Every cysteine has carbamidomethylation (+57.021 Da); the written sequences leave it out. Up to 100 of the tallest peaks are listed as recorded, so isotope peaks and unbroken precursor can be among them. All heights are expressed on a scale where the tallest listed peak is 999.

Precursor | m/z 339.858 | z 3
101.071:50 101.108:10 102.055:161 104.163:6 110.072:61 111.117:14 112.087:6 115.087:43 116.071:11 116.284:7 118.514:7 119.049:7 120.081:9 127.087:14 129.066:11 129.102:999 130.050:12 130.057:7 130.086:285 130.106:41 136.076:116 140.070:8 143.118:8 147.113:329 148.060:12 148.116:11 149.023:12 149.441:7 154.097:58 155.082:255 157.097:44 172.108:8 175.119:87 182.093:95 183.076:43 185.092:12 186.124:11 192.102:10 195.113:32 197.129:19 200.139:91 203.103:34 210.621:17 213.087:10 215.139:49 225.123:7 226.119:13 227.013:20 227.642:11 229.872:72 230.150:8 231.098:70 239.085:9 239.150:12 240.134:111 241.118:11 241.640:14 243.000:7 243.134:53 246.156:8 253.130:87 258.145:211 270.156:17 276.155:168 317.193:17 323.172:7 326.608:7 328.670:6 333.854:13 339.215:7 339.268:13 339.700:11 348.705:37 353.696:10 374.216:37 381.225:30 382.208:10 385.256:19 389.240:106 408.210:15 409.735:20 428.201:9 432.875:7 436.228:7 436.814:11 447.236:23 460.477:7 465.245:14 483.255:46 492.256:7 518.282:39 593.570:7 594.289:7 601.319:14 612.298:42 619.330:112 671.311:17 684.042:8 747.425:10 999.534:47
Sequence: QAAKTEIEK (almost certain, 99%)
Chemical formula: C43H76N12O16
Calculated monoisotopic mass: 1016.5502 Da
Bond coverage: 7 of 8
Source protein: Proteasome subunit alpha type-3 (Psma3, O70435)
Residues whose order the peaks leave open: Q1-A2
Annotation: y1-H2O 129.102; y1 147.113; y1-NH3 130.086; y2-H2O 258.145; y2 276.155; imm. E 102.055; y5 619.330; y3 389.240; b2-H2O 182.093; b3-H2O 253.130; a1 101.071; b5-NH3 483.255; b2-NH3 183.076; b6-NH3 612.298; y4 518.282; y6++ 374.216; b4-H2O 381.225; y7++ 409.735; b5-H2O++ 241.640; y5-H2O 601.319; parent-H2O+++ 333.854; y1 M+1 148.116; y6 747.425; b4-NH3 382.208; imm. K 101.108; a2 172.108; b8++ 436.228

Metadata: The sample under study is from Mus musculus. Proteolysis: trypsin. Mass spectrometer used: Q Exactive HF. The peak lists were processed by MaxQuant, which moves fragments of known charge to their 1+ m/z.